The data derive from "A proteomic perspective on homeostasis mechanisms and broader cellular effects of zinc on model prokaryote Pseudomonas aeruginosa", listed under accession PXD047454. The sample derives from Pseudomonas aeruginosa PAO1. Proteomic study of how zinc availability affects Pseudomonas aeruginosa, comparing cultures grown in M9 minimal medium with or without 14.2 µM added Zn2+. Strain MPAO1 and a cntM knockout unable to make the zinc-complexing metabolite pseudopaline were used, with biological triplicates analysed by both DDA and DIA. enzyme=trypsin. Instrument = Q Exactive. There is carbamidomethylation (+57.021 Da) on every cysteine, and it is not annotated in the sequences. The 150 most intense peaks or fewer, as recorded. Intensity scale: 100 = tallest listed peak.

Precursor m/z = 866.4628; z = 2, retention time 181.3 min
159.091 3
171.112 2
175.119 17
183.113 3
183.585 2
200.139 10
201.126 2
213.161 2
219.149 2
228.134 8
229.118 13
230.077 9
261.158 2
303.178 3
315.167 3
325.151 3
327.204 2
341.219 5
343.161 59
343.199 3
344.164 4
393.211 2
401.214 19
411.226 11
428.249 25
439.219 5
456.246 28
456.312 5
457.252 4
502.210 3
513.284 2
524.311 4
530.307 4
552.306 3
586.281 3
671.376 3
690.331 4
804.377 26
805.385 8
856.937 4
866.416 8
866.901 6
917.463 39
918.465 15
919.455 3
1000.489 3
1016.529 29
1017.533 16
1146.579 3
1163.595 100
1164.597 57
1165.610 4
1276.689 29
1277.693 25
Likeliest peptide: LDNLIFVINCNLQR [0.99]
Chemical formula: C76H126N22O22S
Calculated monoisotopic mass: 1730.9138 Da
Precursor mass error: -1.6 ppm
Share of listed intensity explained: 87%
Cleavages seen: 11 of 13
Protein match: Pyruvate dehydrogenase E1 component (aceE, Q59637)
Position in protein: 245-258
Residues the ladder does not order: L1-D2, N11-L12
Fragment ions: 175.119 y1 | 200.139 internal NL-CO | 201.126 a2 | 213.161 internal VI | 228.134 internal NL | 229.118 b2 | 230.077 internal DN | 261.158 internal IF | 303.178 y2 | 315.167 a3 | 325.151 b3-H2O | 327.204 internal VIN | 341.219 internal NLI | 343.161 b3 | 344.164 b3 isotope | 428.249 a4 | 439.219 b4-NH3 | 456.246 b4 | 457.252 b4 isotope | 502.210 internal INCN | 513.284 y4-NH3 | 530.307 y4 | 552.306 b5-NH3 | 690.331 y5 | 804.377 y6 | 805.385 y6 isotope | 917.463 y7 | 918.465 y7 isotope | 1016.529 y8 | 1017.533 y8 isotope | 1146.579 y9-NH3 | 1163.595 y9 | 1164.597 y9 isotope | 1165.610 y9 2nd isotope | 1276.689 y10 | 1277.693 y10 isotope